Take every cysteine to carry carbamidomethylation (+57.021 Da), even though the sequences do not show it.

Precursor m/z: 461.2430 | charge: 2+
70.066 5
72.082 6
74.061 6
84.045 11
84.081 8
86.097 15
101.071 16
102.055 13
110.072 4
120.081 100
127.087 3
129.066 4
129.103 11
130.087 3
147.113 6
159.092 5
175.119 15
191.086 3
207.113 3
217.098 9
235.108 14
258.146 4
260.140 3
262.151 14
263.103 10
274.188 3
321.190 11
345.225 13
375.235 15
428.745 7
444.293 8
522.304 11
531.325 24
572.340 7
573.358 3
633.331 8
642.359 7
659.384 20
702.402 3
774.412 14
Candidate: FDQSVAVR 99%
PTMs: none | Precursor mass error: -0.1 ppm | Intensity explained: 62% | Backbone bonds with an ion: 7 of 7 | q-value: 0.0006 | Observed mass: 920.471 Da | Residues whose order the peaks leave open: none
Fragment ions:
72.082: imm V
84.045: imm Q-NH3
101.071: imm Q
120.081: imm F
175.119: y1
235.108: a2
258.146: int. SVA
263.103: b2
274.188: y2
321.190: y6-H2O²⁺
345.225: y3
444.293: y4
531.325: y5
642.359: y6-NH3
659.384: y6
774.412: y7

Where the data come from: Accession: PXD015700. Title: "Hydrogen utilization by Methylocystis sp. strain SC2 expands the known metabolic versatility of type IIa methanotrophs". Source organism: Methylocystis hydrogenophila. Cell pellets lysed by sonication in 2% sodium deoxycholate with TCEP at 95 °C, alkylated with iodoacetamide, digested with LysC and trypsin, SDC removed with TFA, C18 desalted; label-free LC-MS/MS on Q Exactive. Conditions of this sample: strain: SC2; material: cells. Proteins were proteolysed with trypsin. Acquisition was done on Q Exactive.